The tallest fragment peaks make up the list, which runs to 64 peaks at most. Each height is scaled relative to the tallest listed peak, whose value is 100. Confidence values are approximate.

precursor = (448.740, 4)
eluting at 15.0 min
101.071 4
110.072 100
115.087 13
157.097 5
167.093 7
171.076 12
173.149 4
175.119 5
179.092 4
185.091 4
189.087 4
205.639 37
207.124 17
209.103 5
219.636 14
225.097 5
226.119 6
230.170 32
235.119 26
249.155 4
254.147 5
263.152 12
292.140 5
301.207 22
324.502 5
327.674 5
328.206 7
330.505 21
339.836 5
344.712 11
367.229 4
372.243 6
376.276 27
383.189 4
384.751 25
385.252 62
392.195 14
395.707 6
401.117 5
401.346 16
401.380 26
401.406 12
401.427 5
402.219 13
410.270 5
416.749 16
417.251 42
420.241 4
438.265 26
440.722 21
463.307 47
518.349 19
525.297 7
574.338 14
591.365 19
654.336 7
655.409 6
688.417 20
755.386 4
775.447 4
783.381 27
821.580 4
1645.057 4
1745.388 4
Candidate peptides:
- [TMT6plex]-AHSEEPHSPQSK[TMT6plex] (firm, 99%)
Elemental formula: C71[13C]8H124N20[15N]2O25; Theoretical neutral mass: 1790.9317 Da; Share of listed intensity explained: 56%; From protein: Zinc phosphodiesterase ELAC protein 2 (Elac2, Q8CGS5); Protein's organism: Rattus norvegicus
Fragment ions:
101.071	Q immonium
110.072	H immonium
157.097	int(SP-CO)
185.091	int(SP)
207.124	int(PH-CO)
219.636	b2++
225.097	int(HS)
226.119	int(PQ)
230.170	intact tag
235.119	int(PH)
254.147	b3-H2O++
263.152	b3++
301.207	b1
327.674	b4++
339.836	b7+++
344.712	y4++
376.276	y1
383.189	b5-H2O++
392.195	b5++
410.270	a2
438.265	b2
440.722	b6++
463.307	y2
525.297	b3
574.338	y3-NH3
591.365	y3
654.336	b4
688.417	y4
755.386	a5
775.447	y5
783.381	b5

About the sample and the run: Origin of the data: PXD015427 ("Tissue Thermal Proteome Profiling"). The sample was taken from Rattus norvegicus. Proteins were digested with trypsin. The instrument in this experiment was Q Exactive; ions were fragmented by HCD.